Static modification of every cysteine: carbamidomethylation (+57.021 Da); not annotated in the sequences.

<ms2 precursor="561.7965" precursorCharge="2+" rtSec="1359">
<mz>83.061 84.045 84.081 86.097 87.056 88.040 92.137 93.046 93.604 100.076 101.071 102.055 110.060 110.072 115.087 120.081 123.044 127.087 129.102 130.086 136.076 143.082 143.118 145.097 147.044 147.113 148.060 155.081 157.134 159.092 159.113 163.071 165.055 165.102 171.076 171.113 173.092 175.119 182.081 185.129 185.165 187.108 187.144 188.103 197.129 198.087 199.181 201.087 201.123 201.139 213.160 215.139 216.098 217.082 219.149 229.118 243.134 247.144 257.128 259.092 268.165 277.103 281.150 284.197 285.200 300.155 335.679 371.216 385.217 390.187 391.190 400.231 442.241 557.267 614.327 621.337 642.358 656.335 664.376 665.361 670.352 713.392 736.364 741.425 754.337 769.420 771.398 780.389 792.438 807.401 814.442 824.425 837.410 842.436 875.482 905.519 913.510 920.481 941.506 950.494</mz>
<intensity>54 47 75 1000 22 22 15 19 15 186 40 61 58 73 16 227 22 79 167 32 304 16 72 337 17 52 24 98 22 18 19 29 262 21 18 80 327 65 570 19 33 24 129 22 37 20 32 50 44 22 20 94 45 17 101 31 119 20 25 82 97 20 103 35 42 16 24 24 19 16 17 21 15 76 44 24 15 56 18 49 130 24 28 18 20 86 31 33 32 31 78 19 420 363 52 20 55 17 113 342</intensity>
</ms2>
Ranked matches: {"ATLGDRVEVY": "99%"}
Formula: C49H79N13O17; Monoisotopic mass: 1121.5717 Da; Precursor error: +6.0 ppm; Protein: Probable D-serine dehydratase (dsdA, B5Y6G7); Protein's organism: Coprothermobacter proteolyticus; Observed mass: 1121.578 Da
What each peak is: 84.045 [E-H2O immonium], 86.097 [L/I immonium], 88.040 [D immonium], 102.055 [E immonium], 136.076 [Y immonium], 143.118 [LG-CO internal], 145.097 [a2], 155.081 [b2-H2O], 171.113 [LG internal], 173.092 [b2], 182.081 [y1], 187.144 [TL-CO internal], 197.129 [TL-H2O internal], 201.123 [VE-CO internal], 215.139 [TL internal], 229.118 [VE internal], 268.165 [b3-H2O], 281.150 [y2], 385.217 [RVE internal], 442.241 [LGDR internal], 614.327 [b6], 665.361 [y5], 713.392 [b7], 780.389 [y6], 814.442 [a8], 824.425 [b8-H2O], 837.410 [y7], 842.436 [b8], 913.510 [a9], 941.506 [b9], 950.494 [y8]

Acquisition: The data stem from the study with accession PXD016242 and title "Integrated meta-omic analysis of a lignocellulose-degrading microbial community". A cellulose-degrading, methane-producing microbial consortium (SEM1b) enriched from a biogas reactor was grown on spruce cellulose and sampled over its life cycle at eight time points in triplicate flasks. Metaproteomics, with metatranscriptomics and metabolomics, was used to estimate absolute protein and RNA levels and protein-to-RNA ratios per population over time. Sample conditions: organism: SEM1b microbial consortium (Ruminiclostridium thermocellum, Coprothermobacter proteolyticus, Methanothermobacter thermautotrophicus and others); material: cells from culture; medium: spruce cellulose medium; time: 38 h. The proteins underwent trypsin digestion. Note that the data were acquired on Q Exactive with HCD fragmentation.